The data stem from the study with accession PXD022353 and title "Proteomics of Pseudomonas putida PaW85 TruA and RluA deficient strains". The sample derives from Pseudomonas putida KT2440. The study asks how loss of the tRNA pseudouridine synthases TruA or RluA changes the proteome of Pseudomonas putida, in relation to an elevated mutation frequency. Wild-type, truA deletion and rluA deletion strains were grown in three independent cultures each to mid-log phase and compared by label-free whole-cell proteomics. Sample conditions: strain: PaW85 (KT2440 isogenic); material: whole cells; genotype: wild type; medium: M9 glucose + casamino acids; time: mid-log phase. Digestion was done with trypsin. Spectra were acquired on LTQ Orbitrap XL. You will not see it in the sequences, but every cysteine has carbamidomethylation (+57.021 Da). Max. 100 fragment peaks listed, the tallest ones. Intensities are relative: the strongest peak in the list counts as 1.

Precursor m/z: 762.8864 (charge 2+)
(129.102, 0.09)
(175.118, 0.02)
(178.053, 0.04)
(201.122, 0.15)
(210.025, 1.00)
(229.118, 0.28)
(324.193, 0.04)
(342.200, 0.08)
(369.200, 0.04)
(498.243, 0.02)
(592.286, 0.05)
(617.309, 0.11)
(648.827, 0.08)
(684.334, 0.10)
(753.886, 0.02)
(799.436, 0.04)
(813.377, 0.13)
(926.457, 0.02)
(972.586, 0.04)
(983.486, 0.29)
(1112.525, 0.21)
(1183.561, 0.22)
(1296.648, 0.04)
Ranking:
* EVIAEGLESVEHGR [very high]
Modifications: none | Share of listed intensity explained: 57% | From protein: Sensory box protein (PP_2258, Q88KN2) | Protein positions: 509-522 | Precursor neutral mass: 1523.758 Da | Order not fixed by the main ion series: E1-V2, S9-V10, H12-G13
Peak assignments: [(983.486, "y9"), (229.118, "b2"), (1183.561, "y11"), (1112.525, "y10"), (201.122, "a2"), (813.377, "y7"), (684.334, "y6"), (648.827, "y12^2+"), (342.200, "b3"), (592.286, "y11^2+"), (369.200, "y3"), (324.193, "b3-H2O"), (1296.648, "y12"), (175.118, "y1"), (753.886, "precursor-H2O^2+"), (926.457, "y8"), (498.243, "y4")]